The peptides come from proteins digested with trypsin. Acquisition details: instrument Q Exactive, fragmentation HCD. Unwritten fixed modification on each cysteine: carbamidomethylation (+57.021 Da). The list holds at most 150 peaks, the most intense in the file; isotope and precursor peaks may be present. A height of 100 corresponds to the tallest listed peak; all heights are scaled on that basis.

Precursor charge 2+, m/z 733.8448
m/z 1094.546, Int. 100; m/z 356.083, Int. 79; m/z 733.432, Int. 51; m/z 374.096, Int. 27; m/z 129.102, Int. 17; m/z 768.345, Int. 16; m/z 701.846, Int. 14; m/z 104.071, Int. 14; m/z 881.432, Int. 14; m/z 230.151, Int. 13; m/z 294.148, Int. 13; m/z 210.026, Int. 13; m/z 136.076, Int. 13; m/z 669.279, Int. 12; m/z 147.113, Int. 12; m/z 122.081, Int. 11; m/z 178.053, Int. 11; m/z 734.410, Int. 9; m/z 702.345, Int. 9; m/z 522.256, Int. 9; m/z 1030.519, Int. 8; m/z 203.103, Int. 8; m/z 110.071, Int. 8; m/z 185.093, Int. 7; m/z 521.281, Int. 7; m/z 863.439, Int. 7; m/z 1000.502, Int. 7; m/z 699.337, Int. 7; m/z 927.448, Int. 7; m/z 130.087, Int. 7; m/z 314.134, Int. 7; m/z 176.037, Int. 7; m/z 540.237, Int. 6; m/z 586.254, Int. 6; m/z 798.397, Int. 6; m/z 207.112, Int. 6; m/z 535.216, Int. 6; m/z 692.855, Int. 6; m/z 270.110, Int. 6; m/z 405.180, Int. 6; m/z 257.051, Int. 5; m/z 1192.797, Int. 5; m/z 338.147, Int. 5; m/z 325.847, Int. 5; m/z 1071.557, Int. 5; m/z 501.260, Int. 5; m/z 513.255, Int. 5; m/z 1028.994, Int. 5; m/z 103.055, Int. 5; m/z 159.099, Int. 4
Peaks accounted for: 147.113: y1; 294.148: y2; 586.254: y4; 699.337: y5; 798.397: y6; 927.448: y7; 203.103: b2; 540.237: b5; 669.279: b6; 768.345: b7; 881.432: b8; 129.102: y1-H2O; 130.087: y1-NH3; 230.151: y2-CH4SO; 405.180: y3-H2O; 522.256: y4-CH4SO; 734.410: y6-CH4SO; 1000.502: y8-CH4SO; 185.093: b2-H2O; 314.134: b3-H2O; 701.846: precursor-CH4SO^2; 338.147: EAH internal; 110.071: Imm-H; 136.076: Imm-Y; 702.345: precursor-CH4SO^2 M+1
Candidates, best first:
  TTEAHEVIYEM[+15.9949]K	99%
Modifications: oxidation on M11; Calculated monoisotopic mass: 1465.6759 Da; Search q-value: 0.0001; Observed mass: 1465.675 Da; Residues the ladder does not order: E3-H5, Y9-E10